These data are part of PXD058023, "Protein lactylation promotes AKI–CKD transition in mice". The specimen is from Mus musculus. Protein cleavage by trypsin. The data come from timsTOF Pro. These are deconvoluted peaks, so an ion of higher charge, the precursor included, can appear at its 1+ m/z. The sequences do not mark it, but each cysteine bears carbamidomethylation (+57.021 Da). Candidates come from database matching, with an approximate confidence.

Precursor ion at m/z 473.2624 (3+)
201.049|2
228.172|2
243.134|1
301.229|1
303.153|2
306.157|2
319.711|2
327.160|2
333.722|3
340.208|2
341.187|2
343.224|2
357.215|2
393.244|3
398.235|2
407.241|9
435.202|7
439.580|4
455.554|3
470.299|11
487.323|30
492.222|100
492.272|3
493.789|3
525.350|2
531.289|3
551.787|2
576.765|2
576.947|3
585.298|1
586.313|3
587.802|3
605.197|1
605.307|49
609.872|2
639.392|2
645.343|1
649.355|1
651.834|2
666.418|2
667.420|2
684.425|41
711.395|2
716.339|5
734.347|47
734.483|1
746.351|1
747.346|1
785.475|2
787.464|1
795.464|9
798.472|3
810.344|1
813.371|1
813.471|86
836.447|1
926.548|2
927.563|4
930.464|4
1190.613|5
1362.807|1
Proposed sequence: KVELK[+86.0368]ELGEMR, 90%
Mods: hydroxyisobutyrylation on K5
Calculated monoisotopic mass: 1416.7647 Da
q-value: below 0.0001
From protein: Tumor-associated calcium signal transducer 2 (Tacstd2, Q8BGV3)
Stretches of unproven order: M10-R11
Peak identities:
ion	m/z
b2	228.172
EL internal	243.134
y5^2	303.153
y2	306.157
b3	357.215
b6-H2O^2	398.235
b6^2	407.241
y3	435.202
b4	470.299
y4	492.222
y8^2	531.289
y5	605.307
y10^2	645.343
b5-H2O	666.418
b5	684.425
y6-H2O	716.339
y6	734.347
a6	785.475
b6-H2O	795.464
b6	813.471
b7	926.548
y7-H2O	930.464
y9	1190.613